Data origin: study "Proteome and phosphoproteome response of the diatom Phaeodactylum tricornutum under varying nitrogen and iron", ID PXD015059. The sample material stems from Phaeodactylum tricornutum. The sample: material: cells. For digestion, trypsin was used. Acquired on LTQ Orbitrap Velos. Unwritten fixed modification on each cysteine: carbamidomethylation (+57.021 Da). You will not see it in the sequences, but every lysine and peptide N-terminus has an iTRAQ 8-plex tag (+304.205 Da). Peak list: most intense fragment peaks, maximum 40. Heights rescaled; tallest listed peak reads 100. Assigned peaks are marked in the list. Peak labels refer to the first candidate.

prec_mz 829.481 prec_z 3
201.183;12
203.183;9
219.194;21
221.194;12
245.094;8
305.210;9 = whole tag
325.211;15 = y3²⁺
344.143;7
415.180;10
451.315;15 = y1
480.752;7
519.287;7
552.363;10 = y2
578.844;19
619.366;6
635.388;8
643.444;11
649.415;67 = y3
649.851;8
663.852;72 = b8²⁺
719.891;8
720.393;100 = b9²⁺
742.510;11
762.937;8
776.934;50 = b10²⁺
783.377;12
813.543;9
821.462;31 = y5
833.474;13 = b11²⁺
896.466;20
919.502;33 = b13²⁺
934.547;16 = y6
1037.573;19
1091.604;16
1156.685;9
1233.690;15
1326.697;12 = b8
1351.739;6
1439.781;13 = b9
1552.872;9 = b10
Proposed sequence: YFRPTEVELLLGDPTK (high, 90%)
Monoisotopic mass: 2485.4042 Da; Explained intensity: 63%; Cleavages seen: 7 of 15; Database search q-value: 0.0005; Protein: GDP-mannose 4,6-dehydratase (PTTT1_LOCUS26943, A0A8J9T515); Neutral mass: 2485.421 Da; Stretches of unproven order: Y1-E8, G12-D13